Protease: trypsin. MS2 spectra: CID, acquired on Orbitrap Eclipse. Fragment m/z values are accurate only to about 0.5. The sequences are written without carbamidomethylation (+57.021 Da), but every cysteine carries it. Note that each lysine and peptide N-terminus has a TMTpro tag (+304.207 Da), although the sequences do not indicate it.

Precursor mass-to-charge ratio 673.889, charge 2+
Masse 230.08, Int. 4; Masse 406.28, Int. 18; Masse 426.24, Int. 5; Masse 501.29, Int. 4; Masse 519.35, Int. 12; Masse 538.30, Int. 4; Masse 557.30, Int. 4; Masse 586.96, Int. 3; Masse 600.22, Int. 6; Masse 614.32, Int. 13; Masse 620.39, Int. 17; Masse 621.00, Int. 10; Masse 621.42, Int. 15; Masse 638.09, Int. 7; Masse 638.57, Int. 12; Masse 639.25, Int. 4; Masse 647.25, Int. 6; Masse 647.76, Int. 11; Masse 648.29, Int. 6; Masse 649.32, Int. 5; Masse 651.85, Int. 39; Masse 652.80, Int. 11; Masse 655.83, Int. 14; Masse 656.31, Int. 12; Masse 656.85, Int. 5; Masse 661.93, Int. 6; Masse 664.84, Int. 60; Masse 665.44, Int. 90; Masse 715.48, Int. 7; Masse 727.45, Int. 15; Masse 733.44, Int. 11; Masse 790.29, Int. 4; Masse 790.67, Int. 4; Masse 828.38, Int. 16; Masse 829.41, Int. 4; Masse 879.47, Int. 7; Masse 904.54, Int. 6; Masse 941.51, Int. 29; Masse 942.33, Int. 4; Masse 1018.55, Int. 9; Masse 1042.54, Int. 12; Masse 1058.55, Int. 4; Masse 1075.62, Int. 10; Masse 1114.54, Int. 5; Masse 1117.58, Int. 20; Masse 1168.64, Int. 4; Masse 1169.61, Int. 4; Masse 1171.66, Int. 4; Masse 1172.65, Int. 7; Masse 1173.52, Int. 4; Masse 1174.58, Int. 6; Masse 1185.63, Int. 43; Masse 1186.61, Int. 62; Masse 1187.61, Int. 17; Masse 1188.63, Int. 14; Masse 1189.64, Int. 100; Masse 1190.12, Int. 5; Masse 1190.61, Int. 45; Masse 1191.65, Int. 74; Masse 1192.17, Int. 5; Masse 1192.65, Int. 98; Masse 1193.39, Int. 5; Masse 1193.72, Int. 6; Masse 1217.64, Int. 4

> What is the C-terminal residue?
Arginine (R)

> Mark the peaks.
557.30 → y5
614.32 → y6 +G
727.45 → y7 +L
828.38 → y8 +T
941.51 → y9 +L
406.28 → b1 +T
519.35 → b2 +L
620.39 → b3 +T
733.44 → b4 +L
904.54 → b6 +GN
1018.55 → b7 +N
1075.62 → b8 +G
1172.65 → b9 +P
426.24 → y4-NH3
501.29 → b2-H2O
715.48 → b4-H2O
1058.55 → b8-NH3
664.84 → p-H2O^2+
829.41 → y8 iso1
942.33 → y9 iso1
1173.52 → b9 iso1

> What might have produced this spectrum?
TLTLGNNGPR (99%)

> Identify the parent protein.
Aldo-keto reductase (KY5_2601, A0A291Q7E4), residues 3 to 12.

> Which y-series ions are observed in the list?
y5, y6, y7, y8 and y9.

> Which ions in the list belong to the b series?
b1, b2, b3, b4, b6, b7, b8 and b9.